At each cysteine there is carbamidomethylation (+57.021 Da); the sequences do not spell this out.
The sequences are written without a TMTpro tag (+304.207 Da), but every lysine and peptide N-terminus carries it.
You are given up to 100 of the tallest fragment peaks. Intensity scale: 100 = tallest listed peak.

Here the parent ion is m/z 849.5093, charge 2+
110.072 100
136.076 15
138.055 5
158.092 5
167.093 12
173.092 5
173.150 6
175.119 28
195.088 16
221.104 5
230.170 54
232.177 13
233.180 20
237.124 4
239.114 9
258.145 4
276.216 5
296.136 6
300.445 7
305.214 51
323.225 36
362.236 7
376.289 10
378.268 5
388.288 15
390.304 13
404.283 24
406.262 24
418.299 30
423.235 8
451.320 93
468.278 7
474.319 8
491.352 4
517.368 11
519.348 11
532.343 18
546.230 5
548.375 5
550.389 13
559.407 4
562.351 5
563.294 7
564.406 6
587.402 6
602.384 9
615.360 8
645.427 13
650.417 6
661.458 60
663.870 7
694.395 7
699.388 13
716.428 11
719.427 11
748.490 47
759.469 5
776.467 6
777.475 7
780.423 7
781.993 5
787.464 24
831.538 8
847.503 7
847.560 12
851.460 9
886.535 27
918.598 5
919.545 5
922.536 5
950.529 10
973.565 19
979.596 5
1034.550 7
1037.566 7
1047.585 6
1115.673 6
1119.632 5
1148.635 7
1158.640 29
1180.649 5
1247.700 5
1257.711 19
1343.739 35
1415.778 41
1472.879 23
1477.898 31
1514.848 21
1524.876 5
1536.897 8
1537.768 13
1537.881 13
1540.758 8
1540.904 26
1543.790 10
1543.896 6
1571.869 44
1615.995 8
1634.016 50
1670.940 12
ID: TLM(ox)NAVSPLK
Estimated confidence: confident
Calculated mass: 1697.0043 Da
Error: -0.1 ppm
Cleavages seen: 8 of 9
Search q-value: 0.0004
Species: Homo sapiens
Measured neutral mass: 1697.004 Da
Interpreted peaks: y1 at 451.320 | y2 at 564.406 | y3 at 661.458 | y4 at 748.490 | y5 at 847.560 | y6 at 918.598 | b1 at 406.262 | b2 at 519.348 | b4 at 780.423 | b5 at 851.460 | b6 at 950.529 | b7 at 1037.566 | b9 at 1247.700 | y8-CH4SO at 1115.673 | b3-CH4SO at 602.384 | b4-CH4SO at 716.428 | b5-CH4SO at 787.464 | b6-CH4SO at 886.535 | b7-CH4SO at 973.565 | a1 at 378.268 | a2 at 491.352 | a6 at 922.536 | tag ion at 305.214

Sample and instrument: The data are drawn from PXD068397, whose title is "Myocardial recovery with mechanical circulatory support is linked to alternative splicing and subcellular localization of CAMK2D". Origin (species): Homo sapiens. Protease for the digest: trypsin. The measurements were made on Q Exactive HF-X. Processing: isotope clusters collapsed and converted to charge 1; other peaks left as measured.